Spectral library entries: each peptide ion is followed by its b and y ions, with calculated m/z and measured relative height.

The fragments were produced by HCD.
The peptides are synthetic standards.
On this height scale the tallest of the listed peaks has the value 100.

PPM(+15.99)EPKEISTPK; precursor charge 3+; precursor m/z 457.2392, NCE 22
1028.562	1 = y(9)
899.520	1 = y(8)
825.381	1 = b(7)
802.467	1 = y(7)
696.339	6 = b(6)
674.372	16 = y(6)
636.829	82 = y(11)++
612.302	3 = b(11)++
588.302	4 = y(10)++
568.244	4 = b(5)
563.776	7 = b(10)++
545.329	13 = y(5)
513.252	4 = b(9)++
471.191	46 = b(4)
469.736	7 = b(8)++
450.263	100 = y(8)++
432.245	9 = y(4)
413.194	9 = b(7)++
401.737	1 = y(7)++
348.673	5 = b(6)++
345.213	2 = y(3)
342.148	1 = b(3)
337.690	1 = y(6)++
273.168	1 = y(5)++
244.166	15 = y(2)
195.113	1 = b(2)
147.113	3 = y(1)

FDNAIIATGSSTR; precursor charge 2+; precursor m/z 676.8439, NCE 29
1205.612	2 = y(12)
1090.585	4 = y(11)
976.542	7 = y(10)
905.505	32 = y(9)
846.436	1 = b(8)
792.421	100 = y(8)
745.388	1 = b(7)
679.337	65 = y(7)
674.351	3 = b(6)
608.300	26 = y(6)
561.267	16 = b(5)
507.252	18 = y(5)
453.256	1 = y(9)++
450.231	3 = y(4)
448.183	50 = b(4)
396.714	1 = y(8)++
377.146	28 = b(3)
363.199	2 = y(3)
276.167	1 = y(2)
263.103	11 = b(2)
175.119	2 = y(1)

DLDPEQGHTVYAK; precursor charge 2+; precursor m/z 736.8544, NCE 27
1326.596	2 = b(12)
1255.559	2 = b(11)
1244.591	3 = y(11)
1129.564	15 = y(10)
1092.496	2 = b(10)
1032.511	3 = y(9)
993.427	1 = b(9)
903.468	5 = y(8)
892.380	1 = b(8)
775.410	8 = y(7)
755.321	1 = b(7)
718.388	2 = y(6)
698.299	1 = b(6)
679.341	3 = y(12)++
663.802	1 = b(12)++
628.283	1 = b(11)++
622.799	20 = y(11)++
581.329	3 = y(5)
570.241	1 = b(5)
565.285	100 = y(10)++
546.751	1 = b(10)++
516.759	1 = y(9)++
480.282	2 = y(4)
452.238	1 = y(8)++
441.198	1 = b(4)
381.213	8 = y(3)
344.145	8 = b(3)
229.118	11 = b(2)
218.150	5 = y(2)
147.113	4 = y(1)

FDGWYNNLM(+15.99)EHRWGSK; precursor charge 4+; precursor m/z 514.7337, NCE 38
1046.484	11 = y(8)
899.448	49 = y(7)
775.862	25 = y(12)++
770.406	69 = y(6)
694.330	13 = y(11)++
637.309	33 = y(10)++
633.347	48 = y(5)
580.287	23 = y(9)++
523.745	40 = y(8)++
477.246	45 = y(4)
385.706	31 = y(6)++
320.124	35 = b(3)
291.166	41 = y(3)
263.103	76 = b(2)
234.145	38 = y(2)
147.113	100 = y(1)

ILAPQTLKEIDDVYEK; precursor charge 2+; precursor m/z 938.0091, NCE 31
1648.843	2 = y(14)
1599.863	2 = b(14)
1577.806	12 = y(13)
1436.800	3 = b(13)
1352.694	8 = y(11)
1337.731	5 = b(12)
1251.647	5 = y(10)
1222.704	2 = b(11)
1138.563	13 = y(9)
1010.468	8 = y(8)
881.467	10 = y(15)++
824.925	45 = y(14)++
789.406	100 = y(13)++
768.341	1 = y(6)
740.880	2 = y(12)++
737.456	2 = b(7)
669.369	4 = b(12)++
653.314	9 = y(5)
624.372	2 = b(6)
538.287	12 = y(4)
439.219	11 = y(3)
298.213	7 = b(3)
276.155	10 = y(2)
227.175	20 = b(2)
147.113	8 = y(1)

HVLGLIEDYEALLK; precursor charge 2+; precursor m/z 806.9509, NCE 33
1475.836	7 = y(13)
1466.789	2 = b(13)
1376.767	60 = y(12)
1353.705	9 = b(12)
1263.683	23 = y(11)
1240.621	15 = b(11)
1206.662	5 = y(10)
1169.584	7 = b(10)
1093.578	14 = y(9)
1040.541	5 = b(9)
980.494	11 = y(8)
877.478	12 = b(8)
851.451	6 = y(7)
762.451	4 = b(7)
738.421	1 = y(13)++
736.424	10 = y(6)
633.408	9 = b(6)
620.814	3 = b(11)++
585.295	6 = b(10)++
573.361	5 = y(5)
520.774	3 = b(9)++
520.324	13 = b(5)
444.318	12 = y(4)
439.243	2 = b(8)++
407.240	7 = b(4)
381.729	1 = b(7)++
373.281	6 = y(3)
350.219	13 = b(3)
260.197	14 = y(2)
237.135	100 = b(2)
147.113	12 = y(1)

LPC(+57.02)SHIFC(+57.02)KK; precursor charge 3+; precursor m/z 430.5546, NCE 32
1079.512	13 = y(8)
919.482	25 = y(7)
832.450	13 = y(6)
695.391	22 = y(5)
595.266	25 = b(5)
588.786	100 = y(9)++
582.307	57 = y(4)
540.260	64 = y(8)++
460.245	12 = y(7)++
435.238	25 = y(3)
416.729	16 = y(6)++
348.199	9 = y(5)++
298.136	5 = b(5)++
291.657	2 = y(4)++
275.208	22 = y(2)
211.144	5 = b(2)
147.113	42 = y(1)

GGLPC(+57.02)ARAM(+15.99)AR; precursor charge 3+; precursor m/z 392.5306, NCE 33
531.271	3 = y(9)++
485.218	2 = b(5)
474.729	100 = y(8)++
465.718	3 = b(9)++
464.229	3 = y(4)
426.202	39 = y(7)++
346.187	10 = y(6)++
246.156	5 = y(2)
228.134	5 = b(3)
175.119	13 = y(1)
115.050	4 = b(2)

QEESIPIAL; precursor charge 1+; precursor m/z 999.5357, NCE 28
868.441	2 = b(8)
797.404	2 = b(7)
742.435	1 = y(7)
684.320	3 = b(6)
613.392	1 = y(6)
587.267	14 = b(5)
526.360	5 = y(5)
474.183	26 = b(4)
413.276	100 = y(4)
387.151	16 = b(3)
316.223	2 = y(3)
258.108	13 = b(2)
203.139	3 = y(2)
132.102	1 = y(1)

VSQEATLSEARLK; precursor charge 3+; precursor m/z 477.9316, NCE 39
1117.621	22 = y(10)
988.579	28 = y(9)
917.541	34 = y(8)
816.494	39 = y(7)
703.410	100 = y(6)
666.859	3 = y(12)++
643.341	1 = b(12)++
623.344	1 = y(11)++
616.378	29 = y(5)
559.314	4 = y(10)++
494.793	6 = y(9)++
487.335	58 = y(4)
459.274	8 = y(8)++
416.298	9 = y(3)
408.751	12 = y(7)++
352.208	16 = y(6)++
315.166	3 = b(3)
308.692	1 = y(5)++
260.197	8 = y(2)
244.171	6 = y(4)++
187.108	27 = b(2)
147.113	21 = y(1)

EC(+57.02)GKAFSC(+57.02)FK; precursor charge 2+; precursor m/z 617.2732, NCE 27
1104.496	2 = y(9)
1087.434	10 = b(9)
944.466	77 = y(8)
940.365	7 = b(8)
887.444	15 = y(7)
780.334	2 = b(7)
759.349	100 = y(6)
693.302	8 = b(6)
688.312	50 = y(5)
552.752	83 = y(9)++
546.234	9 = b(5)
541.244	34 = y(4)
475.197	5 = b(4)
472.737	19 = y(8)++
454.212	13 = y(3)
444.226	5 = y(7)++
347.102	6 = b(3)
294.181	21 = y(2)
290.081	31 = b(2)
147.113	21 = y(1)

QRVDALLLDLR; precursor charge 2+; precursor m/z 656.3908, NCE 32
1137.663	1 = b(10)
1027.615	3 = y(9)
1024.579	37 = b(9)
928.546	2 = y(8)
909.552	2 = b(8)
813.519	6 = y(7)
796.468	3 = b(7)
742.482	1 = y(6)
683.383	3 = b(6)
629.398	2 = y(5)
592.362	1 = y(10)++
570.299	1 = b(5)
569.335	1 = b(10)++
516.314	1 = y(4)
512.793	1 = b(9)++
499.262	10 = b(4)
403.230	1 = y(3)
398.737	1 = b(7)++
384.235	1 = b(3)
342.195	1 = b(6)++
288.203	100 = y(2)
285.167	3 = b(2)
175.119	8 = y(1)

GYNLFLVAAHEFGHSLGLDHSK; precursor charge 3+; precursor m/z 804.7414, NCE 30
1463.703	5 = y(13)
1326.644	15 = y(12)
1197.601	15 = y(11)
1096.566	14 = y(20)++
1050.533	17 = y(10)
1039.545	25 = y(19)++
1021.510	6 = b(19)++
993.511	11 = y(9)
983.003	100 = y(18)++
909.468	79 = y(17)++
856.452	19 = y(8)
852.926	65 = y(16)++
803.392	54 = y(15)++
769.420	15 = y(7)
767.873	20 = y(14)++
732.355	26 = y(13)++
656.336	21 = y(6)
599.315	4 = y(5)
595.287	5 = b(5)
486.231	14 = y(4)
448.219	23 = b(4)
371.204	30 = y(3)
335.135	69 = b(3)
234.145	13 = y(2)
221.092	25 = b(2)
147.113	13 = y(1)

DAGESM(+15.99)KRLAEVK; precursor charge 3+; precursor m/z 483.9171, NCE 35
843.541	1 = y(7)
715.446	3 = y(6)
667.858	6 = y(12)++
652.319	2 = b(12)++
632.340	100 = y(11)++
603.829	15 = y(10)++
602.785	4 = b(11)++
539.308	33 = y(9)++
538.264	1 = b(10)++
495.792	3 = y(8)++
446.261	3 = y(4)
375.224	3 = y(3)
373.135	1 = b(4)
358.227	2 = y(6)++
246.181	44 = y(2)
244.093	10 = b(3)
187.071	48 = b(2)
147.113	31 = y(1)